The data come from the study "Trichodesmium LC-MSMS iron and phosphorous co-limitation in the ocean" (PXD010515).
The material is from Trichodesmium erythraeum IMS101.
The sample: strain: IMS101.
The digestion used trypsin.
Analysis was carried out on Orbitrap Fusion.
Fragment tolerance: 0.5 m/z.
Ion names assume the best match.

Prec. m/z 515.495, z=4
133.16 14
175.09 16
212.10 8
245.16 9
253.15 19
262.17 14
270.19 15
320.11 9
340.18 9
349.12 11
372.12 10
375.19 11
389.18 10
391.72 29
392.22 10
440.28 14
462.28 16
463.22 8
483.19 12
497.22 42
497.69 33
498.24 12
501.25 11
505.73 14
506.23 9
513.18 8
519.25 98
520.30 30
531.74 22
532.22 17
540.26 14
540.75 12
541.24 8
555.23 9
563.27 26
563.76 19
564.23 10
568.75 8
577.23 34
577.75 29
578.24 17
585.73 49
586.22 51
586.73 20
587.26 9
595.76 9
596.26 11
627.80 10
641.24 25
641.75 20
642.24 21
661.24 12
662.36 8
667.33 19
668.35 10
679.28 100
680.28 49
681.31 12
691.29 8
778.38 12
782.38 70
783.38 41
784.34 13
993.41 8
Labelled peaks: 175.09 [y1] | 262.17 [y2] | 375.19 [y3] | 462.28 [y4] | 519.25 [y5] | 679.28 [y6] | 340.18 [y6²⁺] | 778.38 [y7] | 270.19 [b2] | 667.33 [b5] | 782.38 [b6] | 391.72 [b6²⁺] | 440.28 [b7²⁺] | 993.41 [b8] | 497.22 [b8²⁺] | 577.23 [b9²⁺] | 641.24 [b10²⁺] | 691.29 [b11²⁺] | 501.25 [y5-H2O] | 661.24 [y6-H2O] | 253.15 [b2-NH3] | 520.30 [y5 M+1] | 668.35 [b5 M+1] | 680.28 [y6 M+1] | 783.38 [b6 M+1]
Potential peptides: {"LRPYHDPNC[+57.0215]QVC[+57.0215]GSLSR": "almost certain"}
Calculated monoisotopic mass: 2057.9524 Da; Share of listed intensity explained: 54%; Organism: Trichodesmium erythraeum; Observed mass: 2057.951 Da; Order not shown by the fragments: L1-R2, P3-H5